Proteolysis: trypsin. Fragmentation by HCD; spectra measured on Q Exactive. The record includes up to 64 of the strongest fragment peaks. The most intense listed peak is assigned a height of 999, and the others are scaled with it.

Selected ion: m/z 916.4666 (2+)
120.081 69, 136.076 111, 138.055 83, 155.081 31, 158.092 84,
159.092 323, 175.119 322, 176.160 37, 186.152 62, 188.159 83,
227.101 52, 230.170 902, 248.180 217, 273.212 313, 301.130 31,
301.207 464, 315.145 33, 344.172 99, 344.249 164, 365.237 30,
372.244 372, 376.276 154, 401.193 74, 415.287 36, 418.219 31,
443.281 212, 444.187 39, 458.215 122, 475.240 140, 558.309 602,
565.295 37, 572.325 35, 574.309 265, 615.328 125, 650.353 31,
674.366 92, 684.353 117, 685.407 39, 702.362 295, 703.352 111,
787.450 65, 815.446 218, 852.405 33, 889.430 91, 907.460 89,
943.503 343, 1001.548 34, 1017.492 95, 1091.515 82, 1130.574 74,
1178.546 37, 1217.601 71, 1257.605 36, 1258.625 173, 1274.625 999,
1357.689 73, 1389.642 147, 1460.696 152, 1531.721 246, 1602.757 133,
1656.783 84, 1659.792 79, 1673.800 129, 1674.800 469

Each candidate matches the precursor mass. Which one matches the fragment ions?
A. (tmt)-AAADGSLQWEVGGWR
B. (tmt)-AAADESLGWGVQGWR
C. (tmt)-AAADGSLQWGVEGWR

A fits best.

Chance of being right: 99%
Annotation:
1274.625  y(11)
230.170  intact tag
558.309  b(4)
301.207  b(1)
372.244  b(2)
943.503  b(8)
159.092  W immonium
175.119  y(1)
273.212  a(1)
702.362  b(6)
574.309  y(5)
1531.721  y(14)
815.446  b(7)
443.281  b(3)
1258.625  b(10)
344.249  a(2)
1460.696  y(13)
1389.642  y(12)
475.240  y(4)
615.328  b(5)
458.215  y(4)-NH3
684.353  b(6)-H2O
703.352  y(6)
344.172  y(2)-NH3
1017.492  y(8)
674.366  a(6)
889.430  y(7)
907.460  precursor-H2O 2+
158.092  y(1)-NH3
1130.574  y(9)
401.193  y(3)-NH3
1357.689  b(11)
1217.601  y(10)
787.450  a(7)
444.187  int. QWE
415.287  a(3)
1257.605  y(11)-NH3
315.145  int. QW
301.130  int. GGW
418.219  y(3)